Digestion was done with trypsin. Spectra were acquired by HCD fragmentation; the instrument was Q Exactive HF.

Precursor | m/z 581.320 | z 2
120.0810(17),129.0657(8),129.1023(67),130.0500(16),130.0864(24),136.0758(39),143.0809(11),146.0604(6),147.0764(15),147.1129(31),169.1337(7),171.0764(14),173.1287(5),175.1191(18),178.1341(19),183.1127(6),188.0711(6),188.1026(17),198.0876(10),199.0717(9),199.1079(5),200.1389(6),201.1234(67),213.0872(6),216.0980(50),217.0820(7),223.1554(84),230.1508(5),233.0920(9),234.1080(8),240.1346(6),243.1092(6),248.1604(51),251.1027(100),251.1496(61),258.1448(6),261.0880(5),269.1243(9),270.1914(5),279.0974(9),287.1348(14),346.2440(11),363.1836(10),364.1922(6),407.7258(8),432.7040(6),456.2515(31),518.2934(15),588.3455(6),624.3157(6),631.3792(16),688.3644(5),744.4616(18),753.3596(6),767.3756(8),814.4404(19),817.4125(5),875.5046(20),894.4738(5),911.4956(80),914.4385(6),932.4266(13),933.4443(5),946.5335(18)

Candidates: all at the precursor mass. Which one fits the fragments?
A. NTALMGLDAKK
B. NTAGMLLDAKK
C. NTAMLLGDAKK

The answer is C, NTAMLLGDAKK. A count of matched b and y ions gives 7 for A, 6 for B and 9 for C.

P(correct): 99%
Fragment assignments: 129.1023 = y(1)-H2O, 130.0864 = y(1)-NH3, 147.1129 = y(1), 188.1026 = a(2), 198.0876 = b(2)-H2O, 199.0717 = b(2)-NH3, 216.0980 = b(2), 269.1243 = b(3)-H2O, 287.1348 = b(3), 346.2440 = y(3), 518.2934 = y(5), 631.3792 = y(6), 744.4616 = y(7), 875.5046 = y(8), 946.5335 = y(9)